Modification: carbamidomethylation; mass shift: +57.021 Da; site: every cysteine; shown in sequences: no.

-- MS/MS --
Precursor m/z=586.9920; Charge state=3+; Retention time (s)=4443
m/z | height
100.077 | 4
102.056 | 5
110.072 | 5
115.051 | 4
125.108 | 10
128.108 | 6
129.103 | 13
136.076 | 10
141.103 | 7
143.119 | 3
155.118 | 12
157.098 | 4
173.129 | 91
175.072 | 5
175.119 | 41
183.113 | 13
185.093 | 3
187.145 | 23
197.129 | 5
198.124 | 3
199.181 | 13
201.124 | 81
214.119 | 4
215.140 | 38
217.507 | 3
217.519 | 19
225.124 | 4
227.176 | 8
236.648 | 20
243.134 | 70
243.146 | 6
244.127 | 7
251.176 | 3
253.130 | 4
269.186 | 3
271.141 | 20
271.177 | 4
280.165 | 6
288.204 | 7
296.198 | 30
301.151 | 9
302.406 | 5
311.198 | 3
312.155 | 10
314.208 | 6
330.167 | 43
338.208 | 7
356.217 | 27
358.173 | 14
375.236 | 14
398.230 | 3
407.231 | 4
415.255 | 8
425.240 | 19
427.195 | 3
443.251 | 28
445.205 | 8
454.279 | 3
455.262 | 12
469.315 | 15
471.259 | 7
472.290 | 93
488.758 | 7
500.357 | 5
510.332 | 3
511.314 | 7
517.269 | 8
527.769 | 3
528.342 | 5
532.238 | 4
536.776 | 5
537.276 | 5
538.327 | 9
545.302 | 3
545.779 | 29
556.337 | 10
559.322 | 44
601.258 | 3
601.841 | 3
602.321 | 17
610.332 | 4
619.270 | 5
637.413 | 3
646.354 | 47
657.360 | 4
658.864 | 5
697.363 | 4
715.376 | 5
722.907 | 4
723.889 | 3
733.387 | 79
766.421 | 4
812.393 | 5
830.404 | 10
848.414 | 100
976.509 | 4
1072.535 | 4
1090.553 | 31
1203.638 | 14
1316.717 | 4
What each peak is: 175.119: y1 +R, 288.204: y2 +L, 375.236: y3 +S, 472.290: y4 +P, 236.648: y4^2, 559.322: y5 +S, 280.165: y5^2, 646.354: y6 +S, 733.387: y7 +S, 848.414: y8 +D, 1090.553: y9 +K(+114.04), 545.779: y9^2, 1203.638: y10 +L, 602.321: y10^2, 1316.717: y11 +L, 658.864: y11^2, 201.124: b2 +LS, 314.208: b3 +L, 443.251: b4 +E, 556.337: b5 +L, 271.177: y2-NH3, 454.279: y4-H2O, 455.262: y4-NH3, 715.376: y7-H2O, 830.404: y8-H2O, 1072.535: y9-H2O, 536.776: y9-H2O^2, 183.113: b2-H2O, 296.198: b3-H2O, 425.240: b4-H2O, 538.327: b5-H2O, 173.129: a2, 415.255: a4, 528.342: a5, 157.098: internal SP-CO, 175.072: internal SS, 185.093: internal SP, 199.181: internal LL-CO, 215.140: internal LE-CO, 225.124: internal LE-H2O, 227.176: internal LL, 243.134: internal LE, 312.155: internal SLE-H2O, 330.167: internal SLE, 338.208: internal LEL-H2O, 356.217: internal LEL, 358.173: internal K(+114.04)D, 427.195: internal K(+114.04)DS-H2O, 445.205: internal K(+114.04)DS, 469.315: internal LLK(+114.04), 471.259: internal LK(+114.04)D, 532.238: internal K(+114.04)DSS, 102.056: immonium E, 537.276: y9-H2O^2 M+1
Suggested sequence: LSLELLK(+114.04)DSSSPSLR - 99%
Modified residues: a diglycine remnant of ubiquitin on K7 | Elemental formula: C75H131N21O27 | Mass error: +1.0 ppm | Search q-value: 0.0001

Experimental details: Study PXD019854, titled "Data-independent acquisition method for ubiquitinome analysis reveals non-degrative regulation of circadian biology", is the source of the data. Species sampled: Homo sapiens. Recorded for this sample: strain: U2OS; material: cells; treatment: MG132 (proteasome inhibitor); dose: 10 µM; time: 4 h; medium: DMEM with 10% fetal bovine serum; extract: diGly (K-ε-GG) antibody enrichment; fraction: pool P2. The digest was prepared with trypsin. Which instrument and fragmentation? Q Exactive and HCD.